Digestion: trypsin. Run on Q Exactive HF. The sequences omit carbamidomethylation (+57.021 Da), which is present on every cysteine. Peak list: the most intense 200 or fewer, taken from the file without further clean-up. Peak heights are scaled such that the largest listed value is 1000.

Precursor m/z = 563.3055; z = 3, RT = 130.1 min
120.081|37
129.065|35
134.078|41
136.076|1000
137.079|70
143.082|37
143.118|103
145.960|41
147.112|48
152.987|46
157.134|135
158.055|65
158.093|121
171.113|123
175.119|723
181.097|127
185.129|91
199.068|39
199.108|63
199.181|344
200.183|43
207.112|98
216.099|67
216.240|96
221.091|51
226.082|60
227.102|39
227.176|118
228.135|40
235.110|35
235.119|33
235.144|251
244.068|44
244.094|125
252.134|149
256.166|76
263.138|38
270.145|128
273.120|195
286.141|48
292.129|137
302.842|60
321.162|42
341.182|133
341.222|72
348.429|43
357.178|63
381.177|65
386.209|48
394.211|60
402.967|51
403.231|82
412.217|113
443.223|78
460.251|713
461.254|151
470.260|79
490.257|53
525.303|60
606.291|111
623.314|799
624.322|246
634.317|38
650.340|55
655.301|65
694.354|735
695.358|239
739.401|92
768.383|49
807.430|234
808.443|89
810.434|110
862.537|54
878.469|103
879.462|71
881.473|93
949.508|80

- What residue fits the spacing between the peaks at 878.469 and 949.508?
  Difference 71.039, in line with alanine (A) (residue mass 71.037).

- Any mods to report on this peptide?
  No.

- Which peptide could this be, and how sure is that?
  IINEPTAAALAYGLDR
P(correct): 99%

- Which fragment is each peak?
  immonium Y: 136.076
immonium Y M+1: 137.079
internal-AA: 143.082
internal-GL-CO: 143.118
internal-AL-CO: 157.134
y1-NH3: 158.093
internal-GL: 171.113
y1: 175.119
internal-PT-H2O: 181.097
internal-AL: 185.129
internal-PT: 199.108
a2: 199.181
a2 M+1: 200.183
internal-AY-CO: 207.112
internal-NE-CO: 216.099
internal-YG: 221.091
internal-NE-H2O: 226.082
internal-EP: 227.102
b2: 227.176
internal-IN: 228.135
internal-AY: 235.110
internal-NE: 244.094
internal-PTA-H2O: 252.134
internal-AAL: 256.166
internal-PTA: 270.145
y2-NH3: 273.120
internal-GLD: 286.141
internal-AYG: 292.129
internal-PTAA: 341.182
b3: 341.222
internal-INE: 357.178
y3-NH3: 386.209
y3: 403.231
internal-PTAAA: 412.217
y4-NH3: 443.223
y4: 460.251
y4 M+1: 461.254
b4: 470.260
internal-PTAAAL: 525.303
y5-NH3: 606.291
y5: 623.314
y5 M+1: 624.322
b6-H2O: 650.340
y6: 694.354
y6 M+1: 695.358
b7: 739.401
y7: 807.430
b8: 810.434
y8: 878.469
b9: 881.473
y9: 949.508

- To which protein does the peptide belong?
  Chaperone protein DnaK (dnaK, B4F2V5, Proteus mirabilis), residues 168 to 183.

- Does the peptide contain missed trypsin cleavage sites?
  No, none.

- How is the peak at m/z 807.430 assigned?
  What appears at m/z 807.430 is y7, namely the last 7 residues (LAYGLDR), charge 1+.